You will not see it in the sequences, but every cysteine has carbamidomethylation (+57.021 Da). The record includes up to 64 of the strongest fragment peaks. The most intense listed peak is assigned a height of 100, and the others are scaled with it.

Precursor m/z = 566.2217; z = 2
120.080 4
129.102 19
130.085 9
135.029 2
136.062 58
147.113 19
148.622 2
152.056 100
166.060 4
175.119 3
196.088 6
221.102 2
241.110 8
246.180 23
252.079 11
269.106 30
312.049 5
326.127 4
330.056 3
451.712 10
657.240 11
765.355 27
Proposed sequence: MHGMS[Phospho]FDVK (firm, 99%)
Modifications: phosphorylation on S5
Molecular formula: C45H71N12O16PS2
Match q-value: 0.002
Observed mass: 1130.429 Da
Ion assignments:
* 120.080 = immonium F
* 129.102 = y1-H2O
* 130.085 = y1-NH3
* 147.113 = y1
* 241.110 = a2
* 246.180 = y2
* 269.106 = b2
* 326.127 = b3
* 451.712 = y8-H3PO4 2+
* 765.355 = y7-H3PO4

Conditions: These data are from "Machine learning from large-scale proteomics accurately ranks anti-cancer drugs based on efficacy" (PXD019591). The sample under study is from Homo sapiens. Sample conditions: material: cancer cell line. The proteins were cleaved with trypsin. Mass spectrometer: Q Exactive Plus.